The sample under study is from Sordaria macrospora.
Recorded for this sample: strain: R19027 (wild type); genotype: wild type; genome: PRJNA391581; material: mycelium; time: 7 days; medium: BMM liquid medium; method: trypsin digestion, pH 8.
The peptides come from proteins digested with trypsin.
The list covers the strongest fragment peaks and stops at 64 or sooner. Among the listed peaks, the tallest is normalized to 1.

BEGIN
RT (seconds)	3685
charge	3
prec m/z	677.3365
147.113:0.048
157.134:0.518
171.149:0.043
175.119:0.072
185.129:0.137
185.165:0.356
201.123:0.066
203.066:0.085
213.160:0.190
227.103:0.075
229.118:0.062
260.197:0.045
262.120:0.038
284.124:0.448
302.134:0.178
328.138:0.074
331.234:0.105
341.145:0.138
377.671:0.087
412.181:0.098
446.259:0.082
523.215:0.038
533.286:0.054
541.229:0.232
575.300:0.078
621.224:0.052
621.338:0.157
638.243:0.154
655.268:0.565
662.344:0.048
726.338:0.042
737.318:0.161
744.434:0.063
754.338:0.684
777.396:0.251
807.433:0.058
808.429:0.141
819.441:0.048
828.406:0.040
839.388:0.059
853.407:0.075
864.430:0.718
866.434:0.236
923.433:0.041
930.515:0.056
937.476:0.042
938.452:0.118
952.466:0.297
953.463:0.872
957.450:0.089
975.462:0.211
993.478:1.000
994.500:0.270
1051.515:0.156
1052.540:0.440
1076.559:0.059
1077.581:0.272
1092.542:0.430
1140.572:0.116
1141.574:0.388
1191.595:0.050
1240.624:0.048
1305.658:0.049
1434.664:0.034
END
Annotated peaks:
993.48 → y(9)
864.43 → y(8)
655.27 → internal PENAEN
157.13 → a(2)
1092.54 → y(10)
777.40 → y(7)
541.23 → internal PENAE
975.46 → y(9)-H2O
341.15 → internal PEN
185.13 → b(2)
938.45 → b(9)
331.23 → y(3)
412.18 → internal PENA
446.26 → y(4)
575.30 → y(5)
839.39 → b(8)
1191.60 → y(11)
1305.66 → y(12)
147.11 → y(1)
260.20 → y(2)
923.43 → y(17) 2+
Call: AIPENAENVVESTTEDALK
Confidence: confident
Elemental formula: C85H140N22O35; Calculated monoisotopic mass: 2028.9851 Da; Error: +1.2 ppm; Matched intensity: 42%; Backbone bonds with an ion: 12 of 18; Protein: Uncharacterized protein (SMACR_08204, A0A8S8ZES2); Position in protein: 450-468; Protein's organism: Sordaria macrospora; Peptide ends: one end was not made by the enzyme; Order taken from the database: A1-I2, P3-E7